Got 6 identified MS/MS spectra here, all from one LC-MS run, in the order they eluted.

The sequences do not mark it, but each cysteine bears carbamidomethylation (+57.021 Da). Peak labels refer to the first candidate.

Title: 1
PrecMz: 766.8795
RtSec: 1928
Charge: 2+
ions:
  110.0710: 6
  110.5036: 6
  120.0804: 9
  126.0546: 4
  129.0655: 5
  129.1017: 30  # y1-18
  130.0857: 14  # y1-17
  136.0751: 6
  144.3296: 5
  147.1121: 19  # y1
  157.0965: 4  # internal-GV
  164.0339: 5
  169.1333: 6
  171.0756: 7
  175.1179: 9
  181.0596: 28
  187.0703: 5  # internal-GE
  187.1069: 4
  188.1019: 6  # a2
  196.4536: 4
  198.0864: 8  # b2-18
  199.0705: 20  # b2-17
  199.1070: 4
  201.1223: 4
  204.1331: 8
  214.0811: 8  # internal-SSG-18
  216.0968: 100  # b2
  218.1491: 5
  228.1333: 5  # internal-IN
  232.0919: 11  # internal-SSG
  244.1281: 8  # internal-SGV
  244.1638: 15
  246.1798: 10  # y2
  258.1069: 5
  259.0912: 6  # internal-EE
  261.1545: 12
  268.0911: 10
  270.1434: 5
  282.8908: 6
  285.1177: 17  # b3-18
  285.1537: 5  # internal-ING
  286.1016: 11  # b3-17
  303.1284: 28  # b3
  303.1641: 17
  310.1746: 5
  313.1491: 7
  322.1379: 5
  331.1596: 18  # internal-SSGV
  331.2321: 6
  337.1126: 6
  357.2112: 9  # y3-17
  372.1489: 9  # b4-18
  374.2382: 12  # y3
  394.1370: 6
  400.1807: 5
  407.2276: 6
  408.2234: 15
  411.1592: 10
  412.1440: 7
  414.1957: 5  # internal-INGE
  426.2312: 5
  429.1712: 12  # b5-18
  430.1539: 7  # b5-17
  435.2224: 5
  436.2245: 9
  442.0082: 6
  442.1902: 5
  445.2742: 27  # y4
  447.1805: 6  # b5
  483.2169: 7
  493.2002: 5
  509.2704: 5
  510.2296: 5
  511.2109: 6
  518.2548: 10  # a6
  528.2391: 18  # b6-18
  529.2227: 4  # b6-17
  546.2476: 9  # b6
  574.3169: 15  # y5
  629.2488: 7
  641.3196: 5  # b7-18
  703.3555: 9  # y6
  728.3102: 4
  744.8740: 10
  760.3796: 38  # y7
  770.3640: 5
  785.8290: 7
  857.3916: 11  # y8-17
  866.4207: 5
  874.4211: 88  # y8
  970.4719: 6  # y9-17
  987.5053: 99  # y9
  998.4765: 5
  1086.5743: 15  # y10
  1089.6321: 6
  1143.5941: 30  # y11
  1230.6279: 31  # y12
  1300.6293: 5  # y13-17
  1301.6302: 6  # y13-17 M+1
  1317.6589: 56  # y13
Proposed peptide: SQSSGVINGEEAQVK
How sure: very strong

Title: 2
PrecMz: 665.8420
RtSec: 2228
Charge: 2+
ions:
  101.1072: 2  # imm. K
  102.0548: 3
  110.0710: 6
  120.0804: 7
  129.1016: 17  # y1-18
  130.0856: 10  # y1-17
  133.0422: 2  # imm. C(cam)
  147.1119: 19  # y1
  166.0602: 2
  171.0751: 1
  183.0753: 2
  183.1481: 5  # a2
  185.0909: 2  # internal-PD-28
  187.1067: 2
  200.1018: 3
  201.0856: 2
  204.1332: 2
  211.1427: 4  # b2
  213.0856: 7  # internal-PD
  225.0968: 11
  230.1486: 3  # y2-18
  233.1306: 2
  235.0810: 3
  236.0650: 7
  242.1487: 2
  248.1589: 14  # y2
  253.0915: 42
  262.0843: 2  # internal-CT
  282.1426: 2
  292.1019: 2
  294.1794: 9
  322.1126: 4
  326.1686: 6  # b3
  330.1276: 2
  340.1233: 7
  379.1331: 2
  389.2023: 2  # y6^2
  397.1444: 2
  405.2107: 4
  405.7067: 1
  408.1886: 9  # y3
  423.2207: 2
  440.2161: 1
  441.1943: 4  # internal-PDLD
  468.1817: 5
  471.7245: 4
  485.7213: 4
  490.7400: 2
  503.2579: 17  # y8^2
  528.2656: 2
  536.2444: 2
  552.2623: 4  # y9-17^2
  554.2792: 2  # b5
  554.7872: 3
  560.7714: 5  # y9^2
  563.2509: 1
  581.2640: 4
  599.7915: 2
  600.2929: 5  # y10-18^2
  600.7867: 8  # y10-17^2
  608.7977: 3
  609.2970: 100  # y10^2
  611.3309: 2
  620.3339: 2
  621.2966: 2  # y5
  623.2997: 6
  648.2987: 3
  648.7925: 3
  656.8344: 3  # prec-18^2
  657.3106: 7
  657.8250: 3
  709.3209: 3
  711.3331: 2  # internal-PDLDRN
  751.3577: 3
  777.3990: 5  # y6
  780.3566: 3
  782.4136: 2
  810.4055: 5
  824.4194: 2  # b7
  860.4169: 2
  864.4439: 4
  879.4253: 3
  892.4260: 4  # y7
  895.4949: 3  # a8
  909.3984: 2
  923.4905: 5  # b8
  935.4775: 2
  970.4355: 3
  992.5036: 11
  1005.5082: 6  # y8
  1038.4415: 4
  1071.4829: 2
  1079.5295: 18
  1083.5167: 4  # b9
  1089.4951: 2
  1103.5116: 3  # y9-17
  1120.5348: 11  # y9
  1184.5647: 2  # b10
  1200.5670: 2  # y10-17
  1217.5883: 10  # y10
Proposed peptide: IPDLDRNVCTK
How sure: strong
Probable second peptide in the scan: DHSGALQAEEFK/2 at m/z 666.31, with 253.0915 [b2], 294.1794 [y2], 340.1233 [b3], 397.1444 [b4], 423.2207 [y3], 468.1817 [b5], 581.2640 [b6], 623.2997 [y5], 709.3209 [b7], 751.3577 [y6], 780.3566 [b8], 864.4439 [y7], 909.3984 [b9], 935.4775 [y8], 992.5036 [y9], 1038.4415 [b10], 1079.5295 [y10]

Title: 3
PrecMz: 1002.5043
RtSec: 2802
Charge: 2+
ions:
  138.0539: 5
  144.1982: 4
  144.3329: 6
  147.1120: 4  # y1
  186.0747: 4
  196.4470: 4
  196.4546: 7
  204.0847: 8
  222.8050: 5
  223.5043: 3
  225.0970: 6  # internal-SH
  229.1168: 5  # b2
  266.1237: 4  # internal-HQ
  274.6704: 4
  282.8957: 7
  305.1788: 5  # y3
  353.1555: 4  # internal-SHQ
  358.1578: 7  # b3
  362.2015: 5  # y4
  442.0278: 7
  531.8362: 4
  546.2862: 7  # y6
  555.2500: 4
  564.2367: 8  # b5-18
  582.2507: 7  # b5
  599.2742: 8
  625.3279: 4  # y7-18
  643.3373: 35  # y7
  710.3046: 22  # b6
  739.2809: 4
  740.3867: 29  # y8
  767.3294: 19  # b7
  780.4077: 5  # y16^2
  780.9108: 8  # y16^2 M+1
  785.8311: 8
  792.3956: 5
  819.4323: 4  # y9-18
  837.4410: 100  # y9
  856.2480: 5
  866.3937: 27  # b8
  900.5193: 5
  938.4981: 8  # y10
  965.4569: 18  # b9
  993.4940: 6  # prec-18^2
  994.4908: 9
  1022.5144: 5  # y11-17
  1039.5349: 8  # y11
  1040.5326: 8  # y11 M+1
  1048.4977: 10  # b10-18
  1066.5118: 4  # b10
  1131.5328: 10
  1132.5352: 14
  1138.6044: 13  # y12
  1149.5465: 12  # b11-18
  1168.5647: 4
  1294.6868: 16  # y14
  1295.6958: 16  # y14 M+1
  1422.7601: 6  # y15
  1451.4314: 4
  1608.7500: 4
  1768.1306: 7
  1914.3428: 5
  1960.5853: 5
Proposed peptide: [Acetyl]-SVESHQGVVTTPPPPSGGTK
How sure: very strong

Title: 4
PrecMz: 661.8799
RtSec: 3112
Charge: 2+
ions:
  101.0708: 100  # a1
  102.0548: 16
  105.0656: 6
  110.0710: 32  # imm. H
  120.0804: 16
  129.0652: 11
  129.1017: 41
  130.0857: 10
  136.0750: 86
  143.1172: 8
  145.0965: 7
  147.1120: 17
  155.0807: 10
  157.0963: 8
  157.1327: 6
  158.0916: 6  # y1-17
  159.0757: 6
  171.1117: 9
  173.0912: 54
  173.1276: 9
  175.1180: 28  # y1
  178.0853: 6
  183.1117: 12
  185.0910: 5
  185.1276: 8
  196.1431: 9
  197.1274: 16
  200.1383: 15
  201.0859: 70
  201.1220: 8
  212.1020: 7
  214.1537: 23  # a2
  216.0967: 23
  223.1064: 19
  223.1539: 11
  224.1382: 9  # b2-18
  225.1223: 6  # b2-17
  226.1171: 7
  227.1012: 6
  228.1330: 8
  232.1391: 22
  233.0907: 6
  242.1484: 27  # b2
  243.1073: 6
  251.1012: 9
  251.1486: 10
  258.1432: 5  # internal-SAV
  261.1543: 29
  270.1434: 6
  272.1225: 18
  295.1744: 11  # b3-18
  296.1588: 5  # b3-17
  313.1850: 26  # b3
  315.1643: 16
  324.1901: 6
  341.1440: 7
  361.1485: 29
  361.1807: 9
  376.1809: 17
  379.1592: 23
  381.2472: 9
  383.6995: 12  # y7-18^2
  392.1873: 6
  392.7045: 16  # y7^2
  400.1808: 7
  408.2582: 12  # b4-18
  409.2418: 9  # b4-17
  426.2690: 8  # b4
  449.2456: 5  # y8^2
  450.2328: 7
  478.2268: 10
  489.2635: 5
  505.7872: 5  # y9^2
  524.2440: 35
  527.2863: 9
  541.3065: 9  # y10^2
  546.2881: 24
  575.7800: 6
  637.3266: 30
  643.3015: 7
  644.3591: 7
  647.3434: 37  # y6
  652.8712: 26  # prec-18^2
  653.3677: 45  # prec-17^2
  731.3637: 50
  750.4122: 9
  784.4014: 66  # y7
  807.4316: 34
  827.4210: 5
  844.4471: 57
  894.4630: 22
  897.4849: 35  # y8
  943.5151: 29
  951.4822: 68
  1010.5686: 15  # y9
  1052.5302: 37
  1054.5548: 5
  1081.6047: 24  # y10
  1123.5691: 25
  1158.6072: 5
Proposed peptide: QLALLHTNSAVR
How sure: very strong
Probable second peptide in the scan: AEATGSGLIYEGR/2 at m/z 662.33, with 201.0859 [b2], 232.1391 [y2], 272.1225 [b3], 361.1807 [y3], 524.2440 [y4], 637.3266 [y5], 750.4122 [y6], 807.4316 [y7], 894.4630 [y8], 951.4822 [y9], 1052.5302 [y10], 1123.5691 [y11]

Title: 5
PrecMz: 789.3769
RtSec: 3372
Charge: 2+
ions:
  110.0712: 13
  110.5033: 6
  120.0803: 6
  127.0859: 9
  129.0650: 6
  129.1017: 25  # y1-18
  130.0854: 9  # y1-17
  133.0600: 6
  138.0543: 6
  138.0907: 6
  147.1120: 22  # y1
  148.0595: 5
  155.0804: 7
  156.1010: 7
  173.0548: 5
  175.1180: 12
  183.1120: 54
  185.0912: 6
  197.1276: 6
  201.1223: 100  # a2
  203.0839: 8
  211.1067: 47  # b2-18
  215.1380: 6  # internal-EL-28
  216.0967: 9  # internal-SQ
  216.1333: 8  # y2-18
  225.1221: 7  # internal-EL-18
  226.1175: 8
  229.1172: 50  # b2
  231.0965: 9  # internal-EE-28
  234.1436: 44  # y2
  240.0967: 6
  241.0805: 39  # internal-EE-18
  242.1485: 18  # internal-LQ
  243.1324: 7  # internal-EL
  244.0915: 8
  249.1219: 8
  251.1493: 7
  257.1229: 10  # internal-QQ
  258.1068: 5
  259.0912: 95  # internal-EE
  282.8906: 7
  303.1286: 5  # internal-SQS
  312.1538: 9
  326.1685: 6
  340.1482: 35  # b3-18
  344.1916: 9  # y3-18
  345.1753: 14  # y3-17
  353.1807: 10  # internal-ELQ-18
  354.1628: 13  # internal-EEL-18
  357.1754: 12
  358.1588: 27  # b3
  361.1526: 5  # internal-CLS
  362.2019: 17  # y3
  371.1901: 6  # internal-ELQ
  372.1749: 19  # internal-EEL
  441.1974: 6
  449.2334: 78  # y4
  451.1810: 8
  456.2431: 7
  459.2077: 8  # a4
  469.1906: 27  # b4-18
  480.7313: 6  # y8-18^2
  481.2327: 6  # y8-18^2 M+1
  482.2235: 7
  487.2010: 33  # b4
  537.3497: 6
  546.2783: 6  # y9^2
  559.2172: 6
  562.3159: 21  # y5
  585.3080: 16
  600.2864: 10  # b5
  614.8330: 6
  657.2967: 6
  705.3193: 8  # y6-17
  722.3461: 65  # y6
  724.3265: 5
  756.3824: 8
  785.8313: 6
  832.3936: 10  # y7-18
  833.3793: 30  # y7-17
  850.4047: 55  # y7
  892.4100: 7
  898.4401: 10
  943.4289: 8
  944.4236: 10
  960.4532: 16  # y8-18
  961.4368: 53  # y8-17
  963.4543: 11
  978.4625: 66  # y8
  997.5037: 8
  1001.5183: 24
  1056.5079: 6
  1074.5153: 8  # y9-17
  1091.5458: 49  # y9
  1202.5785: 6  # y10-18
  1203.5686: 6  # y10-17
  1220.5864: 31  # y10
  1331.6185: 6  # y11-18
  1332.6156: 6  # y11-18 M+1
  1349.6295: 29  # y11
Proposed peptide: EVEELQQCLSQSK
How sure: very strong

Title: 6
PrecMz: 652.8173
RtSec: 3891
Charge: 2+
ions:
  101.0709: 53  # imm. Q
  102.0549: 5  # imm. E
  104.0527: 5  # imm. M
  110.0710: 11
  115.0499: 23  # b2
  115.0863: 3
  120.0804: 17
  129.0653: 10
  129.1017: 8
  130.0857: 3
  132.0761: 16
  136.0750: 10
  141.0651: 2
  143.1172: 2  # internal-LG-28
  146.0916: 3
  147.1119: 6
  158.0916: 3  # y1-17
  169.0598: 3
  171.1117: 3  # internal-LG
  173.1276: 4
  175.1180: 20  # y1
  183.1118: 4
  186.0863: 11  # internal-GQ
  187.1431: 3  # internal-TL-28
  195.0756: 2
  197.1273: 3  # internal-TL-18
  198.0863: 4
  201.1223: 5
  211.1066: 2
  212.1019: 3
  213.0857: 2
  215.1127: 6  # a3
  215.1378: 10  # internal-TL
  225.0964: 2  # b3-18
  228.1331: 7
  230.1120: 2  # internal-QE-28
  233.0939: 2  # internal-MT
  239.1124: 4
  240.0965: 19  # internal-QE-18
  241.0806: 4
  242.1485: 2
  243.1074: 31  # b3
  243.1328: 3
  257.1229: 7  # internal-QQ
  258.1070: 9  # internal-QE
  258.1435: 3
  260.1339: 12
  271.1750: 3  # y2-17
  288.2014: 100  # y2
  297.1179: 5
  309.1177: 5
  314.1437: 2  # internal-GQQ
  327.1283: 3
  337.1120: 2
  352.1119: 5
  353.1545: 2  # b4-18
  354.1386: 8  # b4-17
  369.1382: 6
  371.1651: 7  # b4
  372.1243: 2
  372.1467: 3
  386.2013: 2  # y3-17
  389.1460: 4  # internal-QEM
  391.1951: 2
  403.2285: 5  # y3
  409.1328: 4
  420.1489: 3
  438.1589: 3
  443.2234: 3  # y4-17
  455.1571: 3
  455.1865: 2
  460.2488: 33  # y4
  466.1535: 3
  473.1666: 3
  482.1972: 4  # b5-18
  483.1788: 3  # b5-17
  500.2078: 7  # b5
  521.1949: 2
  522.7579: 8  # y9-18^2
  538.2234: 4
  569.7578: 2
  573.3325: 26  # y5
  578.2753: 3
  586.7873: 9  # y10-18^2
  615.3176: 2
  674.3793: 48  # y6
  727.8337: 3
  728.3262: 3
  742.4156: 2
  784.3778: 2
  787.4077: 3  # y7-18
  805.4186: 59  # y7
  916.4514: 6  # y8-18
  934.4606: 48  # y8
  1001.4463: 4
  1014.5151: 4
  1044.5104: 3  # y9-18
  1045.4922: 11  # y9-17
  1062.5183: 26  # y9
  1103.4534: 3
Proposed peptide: GGQQEMTLGDLR
How sure: very strong

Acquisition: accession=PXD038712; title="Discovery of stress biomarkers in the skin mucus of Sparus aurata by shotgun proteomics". In terms of species, the sample is from Sparus aurata. Recorded for this sample: material: skin mucus; treatment: hypoxia. Protein cleavage by trypsin. The experiment used Q Exactive as its mass spectrometer.